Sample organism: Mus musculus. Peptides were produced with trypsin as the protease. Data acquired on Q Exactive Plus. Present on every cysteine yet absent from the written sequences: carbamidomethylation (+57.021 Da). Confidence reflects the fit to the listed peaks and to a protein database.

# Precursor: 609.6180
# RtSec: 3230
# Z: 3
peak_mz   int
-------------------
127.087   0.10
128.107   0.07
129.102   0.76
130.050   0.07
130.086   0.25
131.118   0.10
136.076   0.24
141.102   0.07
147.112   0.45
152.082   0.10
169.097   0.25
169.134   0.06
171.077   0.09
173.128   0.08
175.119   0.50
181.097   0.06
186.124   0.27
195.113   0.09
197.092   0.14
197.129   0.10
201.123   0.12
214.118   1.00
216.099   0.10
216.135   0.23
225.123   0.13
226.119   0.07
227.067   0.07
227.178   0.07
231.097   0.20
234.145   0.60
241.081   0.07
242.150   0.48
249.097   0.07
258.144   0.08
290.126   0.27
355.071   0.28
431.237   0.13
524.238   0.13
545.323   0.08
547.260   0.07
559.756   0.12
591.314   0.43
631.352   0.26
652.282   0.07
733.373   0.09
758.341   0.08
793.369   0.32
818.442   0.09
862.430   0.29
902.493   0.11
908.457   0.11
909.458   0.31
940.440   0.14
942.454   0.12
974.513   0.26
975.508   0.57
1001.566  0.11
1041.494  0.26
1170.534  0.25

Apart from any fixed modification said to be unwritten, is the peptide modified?
None to report.

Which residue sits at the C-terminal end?
Residue: lysine (K).

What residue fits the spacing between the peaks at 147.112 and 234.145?
With a residue mass of 87.032, serine (S) matches the gap of 87.033.

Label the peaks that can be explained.
y1-H2O (129.102), y1-NH3 (130.086), y1 (147.112), a2 (186.124), b2-NH3 (197.092), b2 (214.118), y2-H2O (216.135), y2 (234.145), y5 (591.314), y7 (793.369), y8 (940.440), y9 (1041.494), y10 (1170.534)

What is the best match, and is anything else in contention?
VNVNTEETFSDNKDSK (99%)

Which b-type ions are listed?
b2.

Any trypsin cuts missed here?
Missed after K13; count 1.

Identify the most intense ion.
You are looking at b2 at m/z 214.118, which corresponds to the first 2 residues (VN), charge 1+.

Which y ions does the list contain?
y1, y2, y5, y7, y8, y9 and y10.